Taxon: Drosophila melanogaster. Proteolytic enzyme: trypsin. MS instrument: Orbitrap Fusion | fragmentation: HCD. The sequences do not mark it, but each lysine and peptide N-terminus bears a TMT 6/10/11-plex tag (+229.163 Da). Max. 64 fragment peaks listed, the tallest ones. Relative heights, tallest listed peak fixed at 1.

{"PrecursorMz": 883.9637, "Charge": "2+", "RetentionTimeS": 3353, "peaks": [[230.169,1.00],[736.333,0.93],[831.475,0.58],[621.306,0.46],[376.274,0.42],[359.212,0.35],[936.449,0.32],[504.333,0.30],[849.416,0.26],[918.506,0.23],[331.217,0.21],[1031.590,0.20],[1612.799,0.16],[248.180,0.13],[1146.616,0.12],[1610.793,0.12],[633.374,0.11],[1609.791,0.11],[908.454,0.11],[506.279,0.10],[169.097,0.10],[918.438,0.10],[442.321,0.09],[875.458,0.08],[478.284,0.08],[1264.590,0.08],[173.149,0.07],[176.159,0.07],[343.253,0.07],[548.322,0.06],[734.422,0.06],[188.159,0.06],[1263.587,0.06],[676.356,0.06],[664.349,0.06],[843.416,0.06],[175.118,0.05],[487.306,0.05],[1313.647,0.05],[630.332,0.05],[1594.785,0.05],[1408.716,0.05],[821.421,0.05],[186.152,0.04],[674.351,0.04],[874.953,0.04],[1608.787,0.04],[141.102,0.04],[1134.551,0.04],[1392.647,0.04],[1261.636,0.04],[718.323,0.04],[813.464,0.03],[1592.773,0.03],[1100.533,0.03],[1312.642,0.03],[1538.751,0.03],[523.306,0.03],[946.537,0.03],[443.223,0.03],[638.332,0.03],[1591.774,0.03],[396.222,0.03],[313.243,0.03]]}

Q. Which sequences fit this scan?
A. EFDDLSPTEQK
Conf.: 0.99

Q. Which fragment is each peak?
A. y1+ = 376.274, y2+ = 504.333, y3+ = 633.374, y4+ = 734.422, y5+ = 831.475, y6+ = 918.506, y7+ = 1031.590, y8+ = 1146.616, y9+ = 1261.636, y10+ = 1408.716, b1+ = 359.212, b2+ = 506.279, b3+ = 621.306, b4+ = 736.333, b5+ = 849.416, b6+ = 936.449, b8+ = 1134.551, b9+ = 1263.587, y2-NH3+ = 487.306, y5-H2O+ = 813.464, b4-H2O+ = 718.323, b6-H2O+ = 918.438, a1+ = 331.217, a2+ = 478.284, a5+ = 821.421, a6+ = 908.454, parent-H2O++ = 874.953, tag ion = 230.169, parent-H2O++ isotope = 875.458, b9+ isotope = 1264.590

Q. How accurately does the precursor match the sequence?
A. Computed m/z 883.9643, giving -0.6 ppm error.

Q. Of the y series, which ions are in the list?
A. y1, y2, y3, y4, y5, y6, y7, y8, y9 and y10.